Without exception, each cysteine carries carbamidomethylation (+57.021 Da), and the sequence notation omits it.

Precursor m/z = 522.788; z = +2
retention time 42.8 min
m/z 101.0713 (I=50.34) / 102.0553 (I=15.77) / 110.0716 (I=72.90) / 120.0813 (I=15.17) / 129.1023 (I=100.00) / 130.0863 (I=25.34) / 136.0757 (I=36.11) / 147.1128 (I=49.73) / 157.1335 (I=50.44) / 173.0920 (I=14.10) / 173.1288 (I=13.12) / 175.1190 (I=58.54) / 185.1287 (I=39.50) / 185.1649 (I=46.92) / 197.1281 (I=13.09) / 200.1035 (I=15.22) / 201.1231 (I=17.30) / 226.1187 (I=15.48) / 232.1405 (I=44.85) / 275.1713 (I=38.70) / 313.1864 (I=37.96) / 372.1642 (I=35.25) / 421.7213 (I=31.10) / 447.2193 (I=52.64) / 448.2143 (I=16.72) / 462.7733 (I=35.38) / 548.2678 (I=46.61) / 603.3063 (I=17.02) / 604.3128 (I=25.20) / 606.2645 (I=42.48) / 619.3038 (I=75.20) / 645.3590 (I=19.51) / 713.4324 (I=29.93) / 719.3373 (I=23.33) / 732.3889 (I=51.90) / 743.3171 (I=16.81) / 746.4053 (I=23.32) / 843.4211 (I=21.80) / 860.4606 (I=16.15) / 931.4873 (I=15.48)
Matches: {"LAQLATGDGAK": "almost certain, 99%"}
Mods: none; Explained intensity: 54%; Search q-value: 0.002; From protein: VCBS repeat-containing protein (DPMN_006449, A0A9D4RVD8); Protein positions: 226-236
Assigned peaks:
129.1023 y1-H2O
619.3038 y7
447.2193 y5
732.3889 y8
157.1335 a2
101.0713 immonium Q
147.1128 y1
548.2678 y6
185.1287 b2
275.1713 y3
313.1864 b3
421.7213 y9-H2O++
130.0863 y1-NH3
843.4211 y9-NH3
201.1231 y2-NH3
931.4873 y10
200.1035 internal-AQ
173.0920 internal-AT

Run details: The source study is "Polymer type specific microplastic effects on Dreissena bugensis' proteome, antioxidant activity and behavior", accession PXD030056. The sample was taken from Dreissena rostriformis bugensis. Digestive gland lysed in urea/thiourea/CHAPS buffer, sonicated, reduced, alkylated and trypsin-digested in solution; nano-LC on PepMap C18 (50 cm) with 170 min gradient; Q Exactive HF-X data-dependent acquisition, top 15. Digestion: trypsin. Mass spectrometer: Q Exactive HF-X.